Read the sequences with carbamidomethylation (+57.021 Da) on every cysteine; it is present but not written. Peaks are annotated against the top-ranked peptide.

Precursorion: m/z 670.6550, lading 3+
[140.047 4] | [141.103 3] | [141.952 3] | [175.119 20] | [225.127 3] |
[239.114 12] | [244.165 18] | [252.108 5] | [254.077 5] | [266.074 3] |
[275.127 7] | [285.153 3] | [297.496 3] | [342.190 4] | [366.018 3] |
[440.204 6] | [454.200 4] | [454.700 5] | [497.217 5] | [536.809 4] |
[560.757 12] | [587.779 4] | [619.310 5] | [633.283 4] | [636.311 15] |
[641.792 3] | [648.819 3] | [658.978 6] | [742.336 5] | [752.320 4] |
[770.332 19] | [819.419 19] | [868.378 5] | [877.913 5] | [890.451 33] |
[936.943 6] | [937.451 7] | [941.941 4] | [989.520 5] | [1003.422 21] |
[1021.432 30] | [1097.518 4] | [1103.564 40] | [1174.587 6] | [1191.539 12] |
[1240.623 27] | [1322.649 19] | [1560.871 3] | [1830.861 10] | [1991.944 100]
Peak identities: 175.12 y1 +R | 619.31 y5 | 819.42 y7 +TV | 890.45 y8 +A | 989.52 y9 +V | 1103.56 y10 +N | 1240.62 y11 +H | 936.94 y16²⁺ | 239.11 b2 +HT | 633.28 b5 +QEH | 770.33 b6 +H | 454.20 b7²⁺ +H | 1021.43 b8 +N | 560.76 b9²⁺ +V | 1191.54 b10 +A | 877.91 y15-NH3²⁺ | 752.32 b6-H2O | 1003.42 b8-H2O | 742.34 a6 | 252.11 int(HN) | 275.13 int(HH) | 285.15 int(NVA) | 454.70 b7²⁺ iso1 | 937.45 y16²⁺ iso1
Peptide call: HTQEHHHNVATVESLDR [0.99]
Modifications: none
Calculated monoisotopic mass: 2008.9463 Da
Matched intensity: 56%
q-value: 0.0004
Protein match: UspA domain-containing protein (NEMVEDRAFT_v1g246422, A7SNQ4)
Taxon: Nematostella vectensis

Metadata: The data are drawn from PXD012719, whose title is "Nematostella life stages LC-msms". The biological source of the sample is Nematostella vectensis. Proteolysis was carried out with trypsin. Note that the instrument was Q Exactive. Multiply charged fragments may be listed at their singly charged m/z, since the data were charge-deconvoluted.